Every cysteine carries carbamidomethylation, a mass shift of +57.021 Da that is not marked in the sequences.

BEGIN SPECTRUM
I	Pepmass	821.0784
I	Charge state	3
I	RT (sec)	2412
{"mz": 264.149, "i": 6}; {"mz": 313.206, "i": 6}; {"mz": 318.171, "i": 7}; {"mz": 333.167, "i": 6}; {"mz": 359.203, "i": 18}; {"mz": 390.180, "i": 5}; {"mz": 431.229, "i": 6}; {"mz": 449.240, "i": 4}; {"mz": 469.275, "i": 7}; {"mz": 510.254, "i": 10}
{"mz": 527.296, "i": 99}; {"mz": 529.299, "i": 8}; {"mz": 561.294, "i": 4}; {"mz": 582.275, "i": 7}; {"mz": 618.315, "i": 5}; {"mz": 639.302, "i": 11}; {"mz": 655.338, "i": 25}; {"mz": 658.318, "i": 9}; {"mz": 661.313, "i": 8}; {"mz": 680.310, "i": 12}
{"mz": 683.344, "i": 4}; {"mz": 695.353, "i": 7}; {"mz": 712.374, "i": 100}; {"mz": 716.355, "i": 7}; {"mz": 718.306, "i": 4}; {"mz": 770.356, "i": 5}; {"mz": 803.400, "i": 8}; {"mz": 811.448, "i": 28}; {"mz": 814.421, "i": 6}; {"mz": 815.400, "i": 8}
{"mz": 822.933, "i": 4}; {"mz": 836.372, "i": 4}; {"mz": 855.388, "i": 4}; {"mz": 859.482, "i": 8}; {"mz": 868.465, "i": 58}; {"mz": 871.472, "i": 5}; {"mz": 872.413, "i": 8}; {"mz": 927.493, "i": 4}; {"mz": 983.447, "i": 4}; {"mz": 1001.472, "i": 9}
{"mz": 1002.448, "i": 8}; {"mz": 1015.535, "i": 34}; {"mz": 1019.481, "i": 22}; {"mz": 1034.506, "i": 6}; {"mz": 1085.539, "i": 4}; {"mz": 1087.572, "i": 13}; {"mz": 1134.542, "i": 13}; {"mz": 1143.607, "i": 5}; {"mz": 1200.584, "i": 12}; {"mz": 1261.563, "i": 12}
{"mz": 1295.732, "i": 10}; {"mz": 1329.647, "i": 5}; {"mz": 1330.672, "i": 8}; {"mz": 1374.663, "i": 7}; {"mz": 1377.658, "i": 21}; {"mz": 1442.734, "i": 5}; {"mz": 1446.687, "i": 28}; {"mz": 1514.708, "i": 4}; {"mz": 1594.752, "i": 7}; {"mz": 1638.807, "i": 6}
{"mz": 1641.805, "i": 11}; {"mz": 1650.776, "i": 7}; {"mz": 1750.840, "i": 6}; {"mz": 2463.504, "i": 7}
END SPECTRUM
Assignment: VTEVNNGTGFIEGGAFGVGQPAPSR
How sure: 0.90
Formula: C107H165N31O36 | Calculated mass: 2460.2034 Da | Matched intensity: 58% | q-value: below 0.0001 | Order taken from the database: V1-T8, E12-G13, G14-A15, G19-Q20, P21-A22, P23-R25
Ions assigned: 264.149 = y5++; 359.203 = y3; 527.296 = y5; 639.302 = b6-H2O; 695.353 = y7-NH3; 712.374 = y7; 811.448 = y8; 815.400 = b8; 855.388 = b9-NH3; 868.465 = y9; 872.413 = b9; 1001.472 = b10-H2O; 1002.448 = b10-NH3; 1015.535 = y10; 1019.481 = b10; 1143.607 = y12; 1329.647 = y14; 1442.734 = y15; 1446.687 = b15; 1650.776 = b17

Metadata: This one is from Flavobacterium johnsoniae. Proteins were subjected to digestion with trypsin. Tandem mass spectra were obtained on timsTOF Pro.